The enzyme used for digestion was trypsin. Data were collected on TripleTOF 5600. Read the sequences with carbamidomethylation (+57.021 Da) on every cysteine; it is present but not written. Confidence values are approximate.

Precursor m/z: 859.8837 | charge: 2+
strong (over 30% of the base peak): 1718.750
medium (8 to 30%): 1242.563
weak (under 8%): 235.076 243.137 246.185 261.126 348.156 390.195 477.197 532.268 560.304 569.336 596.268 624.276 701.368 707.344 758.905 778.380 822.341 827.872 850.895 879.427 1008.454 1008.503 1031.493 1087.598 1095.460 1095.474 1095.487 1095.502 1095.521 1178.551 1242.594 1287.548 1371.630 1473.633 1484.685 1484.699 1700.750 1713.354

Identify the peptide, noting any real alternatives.
SM[Oxidation]LEFSETAM[Oxidation]QDAVK (99%)

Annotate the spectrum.
b2 235.076 | y2 246.185 | b3 348.156 | b4 477.197 | y5 560.304 | b5 624.276 | y6 707.344 | y7 778.380 | b7-H2O 822.341 | precursor-H2O++ 850.895 | y8 879.427 | y9 1008.454 | b10-CH4SO 1095.474 | y10 1095.502 | y11 1242.563 | b11 1287.548 | y12 1371.630 | y13 1484.699

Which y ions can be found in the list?
y2, y5, y6, y7, y8, y9, y10, y11, y12 and y13.

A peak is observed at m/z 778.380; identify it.
mz=778.380; ion=y7; description=the last 7 residues (AMQDAVK), charge 1+